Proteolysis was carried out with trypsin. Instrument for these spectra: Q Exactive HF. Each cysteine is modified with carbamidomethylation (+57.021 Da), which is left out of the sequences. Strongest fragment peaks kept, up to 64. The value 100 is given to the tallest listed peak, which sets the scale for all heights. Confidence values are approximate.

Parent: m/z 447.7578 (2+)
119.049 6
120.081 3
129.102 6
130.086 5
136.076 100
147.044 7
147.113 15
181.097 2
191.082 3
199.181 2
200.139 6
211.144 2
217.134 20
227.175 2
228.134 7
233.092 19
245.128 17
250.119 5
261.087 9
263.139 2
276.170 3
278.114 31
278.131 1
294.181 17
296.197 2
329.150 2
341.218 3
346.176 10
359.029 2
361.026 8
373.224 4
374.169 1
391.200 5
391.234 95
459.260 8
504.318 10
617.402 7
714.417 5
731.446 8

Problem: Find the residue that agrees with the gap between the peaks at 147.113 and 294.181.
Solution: The two peaks differ by 147.068; this matches phenylalanine (F), residue mass 147.068.

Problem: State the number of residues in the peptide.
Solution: Residues: 7.

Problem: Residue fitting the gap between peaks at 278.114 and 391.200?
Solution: Measured gap 113.086 versus residue mass 113.084: a match to leucine or isoleucine (L/I).

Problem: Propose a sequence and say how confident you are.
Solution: YNLIPFK, almost certain

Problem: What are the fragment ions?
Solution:
m/z 136.076: immonium Y
m/z 391.234: y(3)
m/z 278.114: b(2)
m/z 217.134: int. PF-CO
m/z 294.181: y(2)
m/z 245.128: int. PF
m/z 147.113: y(1)
m/z 504.318: y(4)
m/z 261.087: b(2)-NH3
m/z 731.446: y(6)
m/z 228.134: int. NL
m/z 617.402: y(5)
m/z 129.102: y(1)-H2O
m/z 200.139: int. NL-CO
m/z 391.200: b(3)
m/z 130.086: y(1)-NH3
m/z 714.417: y(6)-NH3
m/z 250.119: a(2)
m/z 373.224: y(3)-H2O
m/z 341.218: int. NLI
m/z 276.170: y(2)-H2O
m/z 120.081: immonium F
m/z 211.144: int. IP
m/z 199.181: int. LI-CO
m/z 227.175: int. LI
m/z 374.169: b(3)-NH3

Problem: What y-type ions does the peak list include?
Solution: y1, y2, y3, y4, y5 and y6.

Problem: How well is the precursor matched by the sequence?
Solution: Taking 447.7578 as the calculated m/z, the error equals 0.0 ppm.